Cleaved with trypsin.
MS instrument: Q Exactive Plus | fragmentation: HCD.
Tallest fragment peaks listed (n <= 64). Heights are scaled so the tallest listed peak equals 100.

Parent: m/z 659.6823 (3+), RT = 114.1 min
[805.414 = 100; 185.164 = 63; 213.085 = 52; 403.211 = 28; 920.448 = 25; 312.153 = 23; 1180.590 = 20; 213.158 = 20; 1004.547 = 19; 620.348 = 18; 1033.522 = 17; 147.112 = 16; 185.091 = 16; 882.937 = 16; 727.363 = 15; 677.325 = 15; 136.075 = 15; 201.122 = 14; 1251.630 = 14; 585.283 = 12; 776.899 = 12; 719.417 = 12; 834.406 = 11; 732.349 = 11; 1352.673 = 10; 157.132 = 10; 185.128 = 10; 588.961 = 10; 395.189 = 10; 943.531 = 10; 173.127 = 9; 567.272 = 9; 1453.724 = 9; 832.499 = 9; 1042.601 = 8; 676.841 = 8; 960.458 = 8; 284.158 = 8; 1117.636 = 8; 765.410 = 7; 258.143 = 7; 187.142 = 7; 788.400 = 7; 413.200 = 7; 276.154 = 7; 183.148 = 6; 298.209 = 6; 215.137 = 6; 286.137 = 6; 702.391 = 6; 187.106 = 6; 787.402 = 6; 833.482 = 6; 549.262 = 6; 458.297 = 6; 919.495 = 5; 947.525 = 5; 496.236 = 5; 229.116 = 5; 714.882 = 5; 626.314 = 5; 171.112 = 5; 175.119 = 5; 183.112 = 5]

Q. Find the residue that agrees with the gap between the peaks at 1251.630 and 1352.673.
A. Difference 101.043, in line with threonine (T) (residue mass 101.048).

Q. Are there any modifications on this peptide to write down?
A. None.

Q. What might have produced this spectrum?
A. LVPDVTTAFLDPFREEK
Assignment confidence: almost certain

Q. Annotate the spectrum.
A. y1 147.112 | int. VT-CO 173.127 | int. VT-H2O 183.112 | int. PD-CO 185.091 | a2 185.164 | int. VT 201.122 | int. PD 213.085 | b2 213.158 | int. LD 229.116 | y2-H2O 258.143 | y2 276.154 | int. VPD 312.153 | y6²⁺ 403.211 | int. PDVT 413.200 | int. PDVTTA 585.283 | y15³⁺ 588.961 | y10²⁺ 626.314 | y11²⁺ 676.841 | y12²⁺ 727.363 | y13²⁺ 776.899 | y6-H2O 787.402 | y6 805.414 | y14²⁺ 834.406 | y15²⁺ 882.937 | y7 920.448 | y8 1033.522 | y9 1180.590 | y10 1251.630 | y11 1352.673 | y12 1453.724